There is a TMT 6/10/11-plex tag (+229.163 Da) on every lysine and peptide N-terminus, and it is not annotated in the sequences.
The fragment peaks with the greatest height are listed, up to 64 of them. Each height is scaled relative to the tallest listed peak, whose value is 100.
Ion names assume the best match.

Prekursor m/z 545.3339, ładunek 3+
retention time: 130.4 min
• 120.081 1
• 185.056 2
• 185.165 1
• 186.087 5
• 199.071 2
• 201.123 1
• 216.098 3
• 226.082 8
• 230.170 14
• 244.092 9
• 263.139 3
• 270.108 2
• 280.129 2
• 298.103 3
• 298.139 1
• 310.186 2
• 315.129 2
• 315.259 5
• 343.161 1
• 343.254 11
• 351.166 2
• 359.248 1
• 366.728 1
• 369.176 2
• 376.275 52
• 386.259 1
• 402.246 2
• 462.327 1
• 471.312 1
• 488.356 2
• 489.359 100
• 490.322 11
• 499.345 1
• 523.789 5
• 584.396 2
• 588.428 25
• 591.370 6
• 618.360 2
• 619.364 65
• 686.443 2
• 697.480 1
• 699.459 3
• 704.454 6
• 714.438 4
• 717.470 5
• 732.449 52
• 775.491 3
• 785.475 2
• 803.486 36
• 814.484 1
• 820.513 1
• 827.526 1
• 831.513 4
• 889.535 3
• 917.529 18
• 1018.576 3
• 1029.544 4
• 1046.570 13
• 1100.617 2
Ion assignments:
* 376.28 = y1 +K
* 489.36 = y2 +L
* 588.43 = y3 +V
* 717.47 = y4 +E
* 831.51 = y5 +N
* 343.25 = b1 +I
* 490.32 = b2 +F
* 619.36 = b3 +E
* 732.45 = b4 +L
* 803.49 = b5 +A
* 917.53 = b6 +N
* 1046.57 = b7 +E
* 359.25 = y1-NH3
* 699.46 = y4-H2O
* 814.48 = y5-NH3
* 714.44 = b4-H2O
* 785.48 = b5-H2O
* 1029.54 = b7-NH3
* 315.26 = a1
* 462.33 = a2
* 591.37 = a3
* 704.45 = a4
* 775.49 = a5
* 889.54 = a6
* 1018.58 = a7
* 186.09 = internal-AN
* 216.10 = internal-NE-CO
* 226.08 = internal-NE-H2O
* 244.09 = internal-NE
* 315.13 = internal-ANE
* 343.16 = internal-NEV
* 120.08 = immonium F
* 230.17 = whole tag
Top hit: IFELANEVLK
Certainty: 99%
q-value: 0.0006 | Protein: Probable malonyl-CoA-acyl carrier protein transacylase, mitochondrial (beg, Q8T3L6) | Neutral mass: 1632.980 Da

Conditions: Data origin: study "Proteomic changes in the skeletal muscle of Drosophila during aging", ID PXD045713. The sample was taken from Drosophila melanogaster. Recorded for this sample: run type: fraction series; strain: w1118; material: thorax (skeletal muscle), male; mixed conditions: age 1 week and 8 weeks; fraction: 7. Enzyme: trypsin. Measured on Orbitrap Fusion (HCD).